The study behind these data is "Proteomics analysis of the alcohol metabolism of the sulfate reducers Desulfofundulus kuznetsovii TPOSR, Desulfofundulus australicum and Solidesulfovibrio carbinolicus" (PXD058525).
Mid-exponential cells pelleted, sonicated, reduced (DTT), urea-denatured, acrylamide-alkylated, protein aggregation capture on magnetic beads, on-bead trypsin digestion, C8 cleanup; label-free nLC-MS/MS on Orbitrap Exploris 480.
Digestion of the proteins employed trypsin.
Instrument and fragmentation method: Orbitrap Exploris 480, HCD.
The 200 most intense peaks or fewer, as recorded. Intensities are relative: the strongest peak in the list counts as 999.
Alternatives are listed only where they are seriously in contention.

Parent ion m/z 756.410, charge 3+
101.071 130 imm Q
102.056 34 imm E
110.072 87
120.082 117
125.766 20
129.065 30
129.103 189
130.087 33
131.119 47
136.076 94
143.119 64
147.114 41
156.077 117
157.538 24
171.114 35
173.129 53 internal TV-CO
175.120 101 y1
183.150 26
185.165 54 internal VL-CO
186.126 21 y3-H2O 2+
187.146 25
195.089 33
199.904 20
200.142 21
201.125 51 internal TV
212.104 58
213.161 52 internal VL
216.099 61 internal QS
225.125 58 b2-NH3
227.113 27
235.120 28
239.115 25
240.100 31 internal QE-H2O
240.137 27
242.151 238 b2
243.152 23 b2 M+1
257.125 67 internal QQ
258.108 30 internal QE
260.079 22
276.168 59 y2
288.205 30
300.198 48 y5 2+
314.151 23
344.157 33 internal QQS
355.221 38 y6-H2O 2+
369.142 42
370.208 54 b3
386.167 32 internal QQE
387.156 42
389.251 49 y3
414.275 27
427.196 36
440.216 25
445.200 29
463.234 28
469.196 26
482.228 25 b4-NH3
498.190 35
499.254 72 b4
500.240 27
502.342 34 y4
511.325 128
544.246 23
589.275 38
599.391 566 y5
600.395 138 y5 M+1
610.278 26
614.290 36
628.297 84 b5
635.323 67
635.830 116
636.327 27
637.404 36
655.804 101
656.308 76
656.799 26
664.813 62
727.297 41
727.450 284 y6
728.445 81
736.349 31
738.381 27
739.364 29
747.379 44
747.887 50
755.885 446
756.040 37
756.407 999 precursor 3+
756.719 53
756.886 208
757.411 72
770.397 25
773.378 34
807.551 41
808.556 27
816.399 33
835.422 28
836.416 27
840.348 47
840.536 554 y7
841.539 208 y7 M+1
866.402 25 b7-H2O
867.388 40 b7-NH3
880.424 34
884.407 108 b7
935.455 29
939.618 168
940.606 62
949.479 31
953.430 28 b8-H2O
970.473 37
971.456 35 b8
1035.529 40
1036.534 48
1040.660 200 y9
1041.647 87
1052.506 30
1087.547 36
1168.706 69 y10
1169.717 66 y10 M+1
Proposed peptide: LQQEEQQSQQTVLQPLLTR, 0.99
Elemental formula: C96H163N29O34; Bond coverage: 15 of 18; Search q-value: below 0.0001; From protein: Molecular chaperone Skp (C3Y92_03375, A0A4P6HIT8); Residues: 106-124; Residues whose order the peaks leave open: L1-Q2, T11-V12